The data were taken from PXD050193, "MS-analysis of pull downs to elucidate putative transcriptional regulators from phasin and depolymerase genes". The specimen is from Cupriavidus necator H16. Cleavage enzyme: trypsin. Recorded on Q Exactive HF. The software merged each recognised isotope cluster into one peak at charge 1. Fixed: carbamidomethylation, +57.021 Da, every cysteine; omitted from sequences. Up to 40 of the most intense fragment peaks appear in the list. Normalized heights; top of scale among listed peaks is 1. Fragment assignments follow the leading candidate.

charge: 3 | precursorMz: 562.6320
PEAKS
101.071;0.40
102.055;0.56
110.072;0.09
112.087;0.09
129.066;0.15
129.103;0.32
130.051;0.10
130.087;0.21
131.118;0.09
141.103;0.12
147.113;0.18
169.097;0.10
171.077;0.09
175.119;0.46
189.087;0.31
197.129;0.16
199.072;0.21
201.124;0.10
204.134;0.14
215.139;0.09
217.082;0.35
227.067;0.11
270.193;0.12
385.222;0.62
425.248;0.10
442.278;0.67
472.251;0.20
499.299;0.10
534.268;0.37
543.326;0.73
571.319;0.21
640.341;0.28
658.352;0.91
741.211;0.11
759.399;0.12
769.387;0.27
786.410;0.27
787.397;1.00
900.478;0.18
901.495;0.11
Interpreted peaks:
* 175.119 = y(1) +R
* 442.278 = y(4) +PAV
* 543.326 = y(5) +T
* 786.410 = y(7) +QD
* 270.193 = b(2) +RI
* 385.222 = b(3) +N(deam)
* 472.251 = b(4) +S
* 571.319 = b(5) +V
* 658.352 = b(6) +S
* 787.397 = b(7) +E
* 900.478 = b(8) +L
* 425.248 = y(4)-NH3
* 640.341 = b(6)-H2O
* 769.387 = b(7)-H2O
* 759.399 = a(7)
* 141.103 = PA-CO internal
* 169.097 = PA internal
* 189.087 = SE-CO internal
* 199.072 = SE-H2O internal
* 217.082 = SE internal
* 101.071 = Q immonium
* 102.055 = E immonium
* 112.087 = R-NH3 immonium
Peptide call: RIN(deam)SVSELQDTPAVR [confident]
Calculated mass: 1684.8744 Da; Precursor mass error: -0.1 ppm; Explained intensity: 77%; Species: Cupriavidus necator; Precursor neutral mass: 1684.874 Da; Order not shown by the fragments: R1-I2, Q9-D10, P12-V14